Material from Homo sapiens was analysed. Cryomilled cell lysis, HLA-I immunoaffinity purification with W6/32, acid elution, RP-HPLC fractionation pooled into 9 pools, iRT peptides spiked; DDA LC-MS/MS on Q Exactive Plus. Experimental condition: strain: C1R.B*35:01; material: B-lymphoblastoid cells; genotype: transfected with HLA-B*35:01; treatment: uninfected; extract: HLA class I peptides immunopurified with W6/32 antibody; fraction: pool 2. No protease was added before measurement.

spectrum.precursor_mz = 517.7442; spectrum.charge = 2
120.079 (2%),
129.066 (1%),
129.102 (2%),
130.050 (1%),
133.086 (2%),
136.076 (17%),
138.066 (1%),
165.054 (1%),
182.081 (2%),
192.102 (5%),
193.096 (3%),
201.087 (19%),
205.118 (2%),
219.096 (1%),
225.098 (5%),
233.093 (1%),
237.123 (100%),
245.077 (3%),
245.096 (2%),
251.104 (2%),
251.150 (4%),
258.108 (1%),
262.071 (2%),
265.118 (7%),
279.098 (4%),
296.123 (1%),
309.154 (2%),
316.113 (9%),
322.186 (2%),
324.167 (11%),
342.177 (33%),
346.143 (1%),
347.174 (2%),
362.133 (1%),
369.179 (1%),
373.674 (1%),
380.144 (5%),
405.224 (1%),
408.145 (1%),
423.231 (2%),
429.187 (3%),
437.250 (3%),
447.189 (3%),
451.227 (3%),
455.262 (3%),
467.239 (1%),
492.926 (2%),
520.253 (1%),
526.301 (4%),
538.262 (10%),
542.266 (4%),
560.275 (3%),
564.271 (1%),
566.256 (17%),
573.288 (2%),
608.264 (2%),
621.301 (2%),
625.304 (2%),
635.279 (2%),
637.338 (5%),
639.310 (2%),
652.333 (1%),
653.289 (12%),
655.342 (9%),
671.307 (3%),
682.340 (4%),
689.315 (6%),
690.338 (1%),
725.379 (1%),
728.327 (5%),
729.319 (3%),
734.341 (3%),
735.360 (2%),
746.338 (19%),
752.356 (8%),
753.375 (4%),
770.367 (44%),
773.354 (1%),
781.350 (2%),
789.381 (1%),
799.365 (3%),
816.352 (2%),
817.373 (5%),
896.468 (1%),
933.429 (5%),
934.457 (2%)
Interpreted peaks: {"y2": 205.118, "y3": 342.177, "y4": 455.262, "y5": 526.301, "y6": 655.342, "y7": 770.367, "y8": 933.429, "b2": 265.118, "b3": 380.144, "y3-H2O": 324.167, "y4-H2O": 437.250, "y7-H2O": 752.356, "b3-H2O": 362.133, "a2": 237.123, "int. EA": 201.087, "int. HS": 225.098, "int. DE": 245.077, "int. YD-CO": 251.104, "int. IH": 251.150, "int. YD": 279.098, "int. DEA": 316.113, "int. AIH": 322.186, "int. EAIH": 451.227, "imm Y": 136.076}
Possible peptides:
1) TYDEAIHSV (99%)
Calculated monoisotopic mass: 1033.4716 Da | Bond coverage: 7 of 8 | Source protein: Syntaxin-binding protein 5 (STXBP5, Q5T5C0) | Protein's organism: Homo sapiens